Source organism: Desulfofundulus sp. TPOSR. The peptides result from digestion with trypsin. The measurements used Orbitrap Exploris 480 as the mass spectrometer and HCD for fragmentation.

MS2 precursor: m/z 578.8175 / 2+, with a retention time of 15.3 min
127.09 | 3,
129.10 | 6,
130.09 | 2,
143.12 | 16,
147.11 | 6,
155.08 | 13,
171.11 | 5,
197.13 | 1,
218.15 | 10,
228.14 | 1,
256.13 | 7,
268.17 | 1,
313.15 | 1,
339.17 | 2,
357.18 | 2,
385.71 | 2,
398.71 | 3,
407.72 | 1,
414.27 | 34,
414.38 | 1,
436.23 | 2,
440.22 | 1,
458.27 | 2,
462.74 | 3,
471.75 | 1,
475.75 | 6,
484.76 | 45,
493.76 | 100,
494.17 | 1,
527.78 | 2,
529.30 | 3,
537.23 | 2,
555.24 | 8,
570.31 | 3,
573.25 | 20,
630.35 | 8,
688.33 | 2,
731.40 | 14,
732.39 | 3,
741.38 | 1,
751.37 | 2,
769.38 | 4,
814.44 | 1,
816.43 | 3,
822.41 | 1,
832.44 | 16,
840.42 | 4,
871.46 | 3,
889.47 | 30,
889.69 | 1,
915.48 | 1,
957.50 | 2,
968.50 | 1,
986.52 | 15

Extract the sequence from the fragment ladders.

The precursor ion at m/z 578.8175 carries charge 2+, so its neutral mass is 1155.620 Da.

With water plus a proton (19.018) as the starting point, the y ladder from the C-terminus reads:
y1 147.11: +128.09 = K
y2 218.15: +71.04 = A
y4 414.27: +196.12 = a gap that fits P + V (order open)
y5 529.30: +115.03 = D
y6 630.35: +101.05 = T
y7 731.40: +101.05 = T
y8 832.44: +101.04 = T
y9 889.47: +57.03 = G
y10 986.52: +97.05 = P
Between the last y ion and the whole peptide (MH+): 170.11 = a gap that fits A + V, or G + L/I (order open)

b ladder (N-terminus first), start = proton (1.007):
b2 171.11: +170.10 = a gap that fits A + V, or G + L/I (order open)
b3 268.17: +97.06 = P
b(n) 840.42: +572.25 = an unresolved gap
Mass difference, last b ion to MH+ minus H2O: 298.20 = an unresolved gap

Given the precursor mass, the b ion at 840.42 and the y ion at 414.27 break bonds that are 97.05 apart: P
Given the precursor mass, the b ion at 840.42 and the y ion at 218.15 break bonds that are 99.07 apart: V

Putting the steps together: [gap 170.10]PGTTTDPVAK. This is not a full sequence.

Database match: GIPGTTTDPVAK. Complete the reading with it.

170.10 Da is GI, whose residues add up to 170.106.
Total: 1155.614 Da calculated, 1155.620 Da from the precursor.

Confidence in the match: secure
Annotated peaks:
m/z 147.11: y1
m/z 218.15: y2
m/z 414.27: y4
m/z 529.30: y5
m/z 630.35: y6
m/z 731.40: y7
m/z 832.44: y8
m/z 889.47: y9
m/z 986.52: y10
m/z 493.76: y10^2+
m/z 171.11: b2
m/z 268.17: b3
m/z 840.42: b9
m/z 129.10: y1-H2O
m/z 130.09: y1-NH3
m/z 814.44: y8-H2O
m/z 407.72: y8-H2O^2+
m/z 871.46: y9-H2O
m/z 436.23: y9-H2O^2+
m/z 968.50: y10-H2O
m/z 484.76: y10-H2O^2+
m/z 822.41: b9-H2O
m/z 143.12: a2
m/z 570.31: precursor-NH3^2+
m/z 127.09: int. PG-CO
m/z 155.08: int. PG
m/z 197.13: int. PV
m/z 256.13: int. PGT
m/z 357.18: int. PGTT
m/z 573.25: int. PGTTTD